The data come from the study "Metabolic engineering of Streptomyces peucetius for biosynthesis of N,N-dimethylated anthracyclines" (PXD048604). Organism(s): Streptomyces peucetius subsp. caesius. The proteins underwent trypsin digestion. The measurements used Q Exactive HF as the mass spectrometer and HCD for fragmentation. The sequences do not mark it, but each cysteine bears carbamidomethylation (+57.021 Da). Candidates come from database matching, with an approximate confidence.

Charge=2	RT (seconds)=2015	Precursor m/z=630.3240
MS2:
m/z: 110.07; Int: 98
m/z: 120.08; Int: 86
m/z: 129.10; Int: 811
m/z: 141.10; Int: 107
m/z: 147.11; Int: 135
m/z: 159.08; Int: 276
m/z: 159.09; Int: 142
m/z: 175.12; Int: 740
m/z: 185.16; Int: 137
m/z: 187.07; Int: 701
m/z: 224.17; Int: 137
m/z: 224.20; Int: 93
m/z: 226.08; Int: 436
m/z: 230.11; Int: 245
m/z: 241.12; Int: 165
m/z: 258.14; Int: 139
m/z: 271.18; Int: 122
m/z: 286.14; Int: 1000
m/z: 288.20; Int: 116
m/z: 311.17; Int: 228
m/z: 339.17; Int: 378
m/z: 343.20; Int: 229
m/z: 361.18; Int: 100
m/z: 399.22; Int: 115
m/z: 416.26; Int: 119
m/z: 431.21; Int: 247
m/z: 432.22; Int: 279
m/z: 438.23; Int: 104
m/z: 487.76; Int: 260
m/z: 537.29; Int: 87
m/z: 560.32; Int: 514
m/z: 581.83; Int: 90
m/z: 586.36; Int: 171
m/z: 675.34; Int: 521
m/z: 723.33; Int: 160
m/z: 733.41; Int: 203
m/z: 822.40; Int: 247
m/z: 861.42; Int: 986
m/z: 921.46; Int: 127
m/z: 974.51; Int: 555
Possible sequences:
1. DAVLWDKAGER | secure
Chemical formula: C55H86N16O18
Precursor error: +2.3 ppm
Share of listed intensity explained: 58%
Backbone bonds with an ion: 8 of 10
Measured neutral mass: 1258.633 Da
Order not fixed by the main ion series: D1-A2, G9-E10
Assignments: 159.08 is a_2, 159.09 is immonium W, 175.12 is y_1, 187.07 is b_2, 258.14 is a_3, 286.14 is b_3, 361.18 is y_3, 399.22 is b_4, 431.21 is y_7²⁺, 432.22 is y_4, 487.76 is y_8²⁺, 537.29 is y_9²⁺, 560.32 is y_5, 675.34 is y_6, 861.42 is y_7, 974.51 is y_8